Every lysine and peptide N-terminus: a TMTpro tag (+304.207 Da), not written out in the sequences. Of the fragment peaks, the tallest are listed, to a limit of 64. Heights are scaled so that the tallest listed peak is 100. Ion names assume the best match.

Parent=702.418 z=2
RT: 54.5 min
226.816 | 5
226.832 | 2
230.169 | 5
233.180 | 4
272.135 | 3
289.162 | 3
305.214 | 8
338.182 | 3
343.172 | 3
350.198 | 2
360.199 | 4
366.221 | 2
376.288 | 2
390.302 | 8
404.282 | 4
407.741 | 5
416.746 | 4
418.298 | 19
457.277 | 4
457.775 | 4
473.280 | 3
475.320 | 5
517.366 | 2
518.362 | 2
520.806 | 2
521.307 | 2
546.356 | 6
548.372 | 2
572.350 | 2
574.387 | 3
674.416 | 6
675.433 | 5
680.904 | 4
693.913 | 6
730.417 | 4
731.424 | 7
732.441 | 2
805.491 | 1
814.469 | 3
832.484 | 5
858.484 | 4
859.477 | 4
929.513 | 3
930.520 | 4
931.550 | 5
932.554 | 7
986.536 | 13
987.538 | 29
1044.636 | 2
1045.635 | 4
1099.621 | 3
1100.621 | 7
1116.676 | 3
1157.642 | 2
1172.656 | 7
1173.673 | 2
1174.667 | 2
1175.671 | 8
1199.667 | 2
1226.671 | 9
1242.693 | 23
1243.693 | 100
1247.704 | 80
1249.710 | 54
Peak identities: y3 +GGR at 289.162; y4 +A at 360.199; y5 +L at 473.280; y6 +V at 572.350; y8 +GT at 730.417; y9 +Q at 858.484; y10 +A at 929.513; y11 +G at 986.536; b1 +L at 418.298; b2 +G at 475.320; b3 +A at 546.356; b4 +Q at 674.416; b6 +GT at 832.484; b7 +V at 931.550; b8 +L at 1044.636; y3-NH3 at 272.135; y4-NH3 at 343.172; b6-H2O at 814.469; a1 at 390.302; a3 at 518.362; intact tag at 305.214
Call: LGAQGTVLAGGR, probability 99%
Modified residues: only the fixed ones | Calculated mass: 1402.8217 Da | Share of listed intensity explained: 21% | Cleavages seen: 8 of 11 | From protein: Histidine--tRNA ligase (hisS, P60913) | Position in protein: 276-287 | Measured neutral mass: 1402.821 Da | Residues whose order the peaks leave open: G5-T6, G10-R12

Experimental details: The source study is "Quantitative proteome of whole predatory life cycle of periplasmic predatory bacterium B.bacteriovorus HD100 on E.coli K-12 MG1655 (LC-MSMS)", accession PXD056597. Taxon: Bdellovibrio bacteriovorus HD100. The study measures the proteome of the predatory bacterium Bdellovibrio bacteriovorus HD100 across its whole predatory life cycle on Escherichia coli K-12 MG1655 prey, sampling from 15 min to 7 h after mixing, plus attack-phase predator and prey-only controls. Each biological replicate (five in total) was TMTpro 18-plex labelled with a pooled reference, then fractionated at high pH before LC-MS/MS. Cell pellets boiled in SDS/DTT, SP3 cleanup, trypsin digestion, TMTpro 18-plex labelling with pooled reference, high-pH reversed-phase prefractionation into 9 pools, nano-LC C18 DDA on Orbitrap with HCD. Experimental condition: strain: HD100 and K-12 MG1655; material: cell pellet; genotype: wild type; medium: Ca/HEPES buffer. Protease used: trypsin. The peptides were measured on Orbitrap Fusion Lumos.